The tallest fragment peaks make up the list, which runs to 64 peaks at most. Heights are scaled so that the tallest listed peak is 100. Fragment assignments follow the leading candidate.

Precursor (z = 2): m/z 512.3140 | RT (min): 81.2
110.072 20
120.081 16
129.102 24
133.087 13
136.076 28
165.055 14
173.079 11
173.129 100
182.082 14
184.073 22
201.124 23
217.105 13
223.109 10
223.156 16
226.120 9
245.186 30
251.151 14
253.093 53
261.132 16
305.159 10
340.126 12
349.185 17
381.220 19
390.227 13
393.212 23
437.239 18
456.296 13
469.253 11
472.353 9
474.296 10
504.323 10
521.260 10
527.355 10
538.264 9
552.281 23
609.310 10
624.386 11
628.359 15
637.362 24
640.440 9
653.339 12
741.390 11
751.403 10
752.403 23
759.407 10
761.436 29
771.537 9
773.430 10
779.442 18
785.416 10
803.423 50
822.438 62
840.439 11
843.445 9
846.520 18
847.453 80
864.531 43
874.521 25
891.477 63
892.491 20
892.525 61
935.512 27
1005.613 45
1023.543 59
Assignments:
| m/z | ion |
|---|---|
| 245.19 | y2 +LL |
| 472.35 | y4 +KV |
| 771.54 | y7 +SLV |
| 253.09 | b2 +DH |
| 340.13 | b3 +S |
| 552.28 | b5 +LV |
| 779.44 | b7 +KV |
| 390.23 | b7(2+) |
| 892.53 | b8 +L |
| 761.44 | b7-H2O |
| 381.22 | b7-H2O(2+) |
| 874.52 | b8-H2O |
| 864.53 | a8 |
| 110.07 | imm H |
Putative peptide: DHSLVKVLL (prob. 0.99)
PTMs: none
Calculated mass: 1022.6124 Da
Matched intensity: 25%
Bonds covered: 5 of 8
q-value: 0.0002
From protein: 2-5A-dependent ribonuclease (RNASEL, Q05823)
Protein positions: 313-321
Neutral mass: 1022.613 Da

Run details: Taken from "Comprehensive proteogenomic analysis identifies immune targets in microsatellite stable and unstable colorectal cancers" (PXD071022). Organism: Homo sapiens. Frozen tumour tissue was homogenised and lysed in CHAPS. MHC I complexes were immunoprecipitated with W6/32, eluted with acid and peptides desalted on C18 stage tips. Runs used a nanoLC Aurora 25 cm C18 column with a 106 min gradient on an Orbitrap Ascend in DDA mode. Experimental condition: material: primary tumor tissue (colon); clinical group: colorectal adenocarcinoma; extract: HLA class I peptides (W6/32 immunoprecipitation). Was there a digestion step? No, the peptides were measured without protease treatment. Tandem mass spectra were obtained on Orbitrap Ascend.